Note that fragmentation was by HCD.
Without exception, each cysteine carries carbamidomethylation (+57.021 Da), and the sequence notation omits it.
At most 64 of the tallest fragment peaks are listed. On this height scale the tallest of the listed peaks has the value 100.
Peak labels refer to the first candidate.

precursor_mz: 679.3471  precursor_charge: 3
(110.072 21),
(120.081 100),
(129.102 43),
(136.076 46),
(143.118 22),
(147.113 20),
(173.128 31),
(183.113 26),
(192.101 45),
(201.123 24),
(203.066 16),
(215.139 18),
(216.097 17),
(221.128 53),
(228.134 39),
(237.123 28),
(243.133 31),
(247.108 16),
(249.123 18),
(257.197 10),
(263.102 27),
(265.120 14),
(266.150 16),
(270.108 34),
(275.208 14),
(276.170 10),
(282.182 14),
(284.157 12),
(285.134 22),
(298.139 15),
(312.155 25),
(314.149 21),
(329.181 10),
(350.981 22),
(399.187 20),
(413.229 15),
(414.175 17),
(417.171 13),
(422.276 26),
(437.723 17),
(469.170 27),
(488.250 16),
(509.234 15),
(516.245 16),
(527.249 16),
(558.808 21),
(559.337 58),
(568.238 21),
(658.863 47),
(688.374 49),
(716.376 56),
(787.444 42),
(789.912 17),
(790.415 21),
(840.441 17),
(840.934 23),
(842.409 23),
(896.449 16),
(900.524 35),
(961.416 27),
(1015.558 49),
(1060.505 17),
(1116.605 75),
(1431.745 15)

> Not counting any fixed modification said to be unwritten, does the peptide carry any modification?
None.

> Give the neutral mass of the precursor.
With 1.00728 as the proton mass, (m/z − 1.00728) × 3 = 2035.019 Da.

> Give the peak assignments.
147.113 = y(1) +K; 275.208 = y(2) +K; 422.276 = y(3) +F; 559.337 = y(4) +H; 688.374 = y(5) +E; 787.444 = y(6) +V; 900.524 = y(7) +L; 1015.558 = y(8) +D; 1116.605 = y(9) +T; 558.808 = y(9)++; 658.863 = y(11)++ +SL; 1431.745 = y(12) +D; 716.376 = y(12)++; 789.912 = y(13)++ +F; 840.441 = y(14)++ +T; 228.134 = b(3) +GGL; 129.102 = y(1)-H2O; 257.197 = y(2)-H2O; 896.449 = y(15)-NH3++; 173.128 = SL-CO internal; 183.113 = SL-H2O internal; 201.123 = SL internal; 203.066 = DS internal; 215.139 = LT internal; 221.128 = TF-CO internal; 243.133 = LE internal; 249.123 = TF internal; 263.102 = FD internal; 276.170 = FK internal; 285.134 = HF internal; 413.229 = HFK internal; 414.175 = EHF internal; 110.072 = immonium H; 120.081 = immonium F; 790.415 = y(13)++ isotope

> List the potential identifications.
GGLETFDSLTDLVEHFKK
Reliability: 0.99
Other possibilities: none in contention

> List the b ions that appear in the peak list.
b3.

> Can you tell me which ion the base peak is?
Peak at m/z 120.081, assigned immonium F: the immonium ion of phenylalanine.

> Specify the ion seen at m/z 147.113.
That's y(1) at m/z 147.113, in other words the last residue (K), charge 1+.

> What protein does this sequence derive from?
Tyrosine-protein phosphatase non-receptor type 6 (PTPN6, P29350), residues 179 to 196.